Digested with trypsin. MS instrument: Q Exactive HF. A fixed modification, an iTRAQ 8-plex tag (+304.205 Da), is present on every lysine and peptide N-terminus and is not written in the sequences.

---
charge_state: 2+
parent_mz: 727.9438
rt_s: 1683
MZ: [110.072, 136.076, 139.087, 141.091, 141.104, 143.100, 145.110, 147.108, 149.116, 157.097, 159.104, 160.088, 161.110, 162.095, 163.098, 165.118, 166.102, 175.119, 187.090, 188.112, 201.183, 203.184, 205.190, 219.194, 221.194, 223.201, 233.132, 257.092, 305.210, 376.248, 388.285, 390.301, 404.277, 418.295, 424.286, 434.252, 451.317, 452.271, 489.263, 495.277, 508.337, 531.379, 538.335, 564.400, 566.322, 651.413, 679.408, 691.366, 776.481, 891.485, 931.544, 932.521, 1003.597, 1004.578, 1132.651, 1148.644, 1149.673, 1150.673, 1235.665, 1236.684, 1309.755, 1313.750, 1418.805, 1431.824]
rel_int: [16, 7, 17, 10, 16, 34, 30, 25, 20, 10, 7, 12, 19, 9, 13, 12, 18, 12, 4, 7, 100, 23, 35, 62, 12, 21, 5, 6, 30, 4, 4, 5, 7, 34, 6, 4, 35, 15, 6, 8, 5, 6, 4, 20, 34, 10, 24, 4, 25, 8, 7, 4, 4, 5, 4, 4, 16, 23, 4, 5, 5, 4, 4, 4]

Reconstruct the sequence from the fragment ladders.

The precursor has m/z 727.9438 and charge 2+, which gives a neutral mass of 1453.873 Da.

Here is the y series, read from the C-terminus and starting from water plus a proton (19.018):
y1 451.317: +432.299 = K(+304.21)
y2 564.400: +113.083 = L/I
y4 776.481: +212.081 = a gap, perhaps D + P
y6 1003.597: +227.116 = a gap, perhaps L/I + N, or Q + V
From the last y ion to the intact peptide (MH+): 451.28 = F with the terminal +304.21

b-ion series, N-terminus onward, starting at 1.007 (a proton):
b2 566.322: +565.315 = a gap, perhaps F + N, after taking off the terminal +304.21
b3 679.408: +113.086 = L/I
b5 891.485: +212.077 = a gap, perhaps D + P
b6 1004.578: +113.093 = L/I
From the last b ion to the whole peptide (MH+ - H2O): 432.29 = K(+304.21)

From b 566.322, y 1003.597 and the neutral mass: 114.03 = N

Partial sequence: FNL[gap 212.077]LK. L stands for leucine or isoleucine, which have the same mass.

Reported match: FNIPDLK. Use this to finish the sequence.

212.077: PD, 212.080 by calculation
The whole peptide comes to 1453.875 Da, against 1453.873 measured.

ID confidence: high
Peak annotations: 305.210 (whole tag), 424.286 (a1), 451.317 (y1), 538.335 (a2), 564.400 (y2), 566.322 (b2), 651.413 (a3), 679.408 (b3), 776.481 (y4), 891.485 (b5), 1003.597 (y6), 1004.578 (b6)